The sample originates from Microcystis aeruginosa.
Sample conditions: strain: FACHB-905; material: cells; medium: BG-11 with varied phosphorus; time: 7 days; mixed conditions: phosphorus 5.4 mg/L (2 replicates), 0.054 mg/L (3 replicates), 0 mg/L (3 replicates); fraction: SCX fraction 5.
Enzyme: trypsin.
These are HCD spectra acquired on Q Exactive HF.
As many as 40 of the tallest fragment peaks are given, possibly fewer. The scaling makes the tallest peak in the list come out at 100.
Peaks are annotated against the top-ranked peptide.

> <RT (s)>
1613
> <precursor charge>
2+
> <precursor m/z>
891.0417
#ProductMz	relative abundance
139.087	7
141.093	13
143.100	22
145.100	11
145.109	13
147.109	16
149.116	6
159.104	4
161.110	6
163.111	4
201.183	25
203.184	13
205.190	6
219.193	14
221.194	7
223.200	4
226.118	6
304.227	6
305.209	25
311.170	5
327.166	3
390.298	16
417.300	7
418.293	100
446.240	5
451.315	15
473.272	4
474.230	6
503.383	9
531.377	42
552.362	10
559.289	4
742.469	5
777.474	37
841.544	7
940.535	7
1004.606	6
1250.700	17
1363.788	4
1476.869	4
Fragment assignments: internal PQ = 226.118, intact tag = 305.209, internal PGGV = 311.170, internal PQT = 327.166, a1 = 390.298, b1 = 418.293, y1 = 451.315, internal PGGVY = 474.230, a2 = 503.383, b2 = 531.377, y2 = 552.362, b5 = 742.469, y4 = 777.474, b6 = 841.544, y5 = 940.535, b7 = 1004.606, y9 = 1250.700, y10 = 1363.788
Candidate peptides:
1) (+304.21)-ILPGGVYPQTK(+304.21), almost certain
PTMs: an iTRAQ 8-plex tag on the N-terminus and an iTRAQ 8-plex tag on K11
Elemental formula: C69[13C]14H137N19[15N]2O21
Matched intensity: 62%
Backbone bonds with an ion: 7 of 10
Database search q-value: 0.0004
Protein: N-acetyl-gamma-glutamyl-phosphate reductase (argC, B0JXE8)
Residues: 282-292
Taxon: Microcystis aeruginosa